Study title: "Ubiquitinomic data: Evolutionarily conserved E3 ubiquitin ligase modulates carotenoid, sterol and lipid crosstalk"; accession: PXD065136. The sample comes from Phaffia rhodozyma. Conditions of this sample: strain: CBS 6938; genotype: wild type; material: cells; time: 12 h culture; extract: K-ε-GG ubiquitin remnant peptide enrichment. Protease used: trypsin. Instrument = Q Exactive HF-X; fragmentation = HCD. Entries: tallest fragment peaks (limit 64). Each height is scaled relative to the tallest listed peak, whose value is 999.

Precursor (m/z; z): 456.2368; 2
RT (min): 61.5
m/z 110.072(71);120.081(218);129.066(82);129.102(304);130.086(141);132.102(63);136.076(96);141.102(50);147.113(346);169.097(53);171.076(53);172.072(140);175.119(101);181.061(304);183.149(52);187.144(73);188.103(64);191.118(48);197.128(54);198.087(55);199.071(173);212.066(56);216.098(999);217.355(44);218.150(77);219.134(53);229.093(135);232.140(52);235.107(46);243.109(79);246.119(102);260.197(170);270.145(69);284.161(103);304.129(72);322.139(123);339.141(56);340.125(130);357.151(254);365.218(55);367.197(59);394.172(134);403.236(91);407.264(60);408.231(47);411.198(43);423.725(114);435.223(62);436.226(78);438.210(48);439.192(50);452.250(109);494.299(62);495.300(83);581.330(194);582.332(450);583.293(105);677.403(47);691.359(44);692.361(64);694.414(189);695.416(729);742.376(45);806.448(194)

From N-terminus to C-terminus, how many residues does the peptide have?
Peptide length = 8 residues.

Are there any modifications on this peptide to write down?
No, there is none to report.

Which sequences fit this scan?
1. TNLMSFAK, 99%

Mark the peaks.
120.08: Imm-F
129.10: y1-H2O
130.09: y1-NH3
147.11: y1
188.10: a2
198.09: b2-H2O
199.07: b2-NH3
216.10: b2
218.15: y2
365.22: y3
435.22: y4-NH3
452.25: y4
583.29: y5
Apparently also in the isolation window: SQISSFLK (2+, m/z 455.26): y2 260.20, y3 407.26, y4 494.30, y5 581.33, y6 694.41